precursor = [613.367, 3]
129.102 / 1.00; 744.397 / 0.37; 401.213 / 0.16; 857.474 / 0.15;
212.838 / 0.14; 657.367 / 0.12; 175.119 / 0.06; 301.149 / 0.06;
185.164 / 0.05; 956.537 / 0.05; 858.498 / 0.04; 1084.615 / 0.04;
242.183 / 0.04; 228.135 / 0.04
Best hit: IKKGDLVQVISGAKPER [0.98]
Mods: none
Monoisotopic mass: 1837.0785 Da
Matched intensity: 47%
Bond coverage: 8 of 16
Protein match: Large ribosomal subunit protein uL24 (rplX, A0A2K2XRT7)
Residues: 4-20
Observed mass: 1837.079 Da
Order taken from the database: I1-K2, K3-V7, G12-K14, P15-E16
Ion assignments: 175.12 = y(1), 228.14 = internal VQ, 242.18 = b(2), 301.15 = internal KGD, 401.21 = y(3), 657.37 = y(6), 744.40 = y(7), 857.47 = y(8), 956.54 = y(9), 1084.62 = y(10)

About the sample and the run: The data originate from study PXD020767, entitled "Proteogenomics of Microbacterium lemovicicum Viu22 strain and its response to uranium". The sample under study is from Microbacterium sp. LEw-1055. Proteolysis was carried out with trypsin. Instrument for these spectra: Q Exactive HF.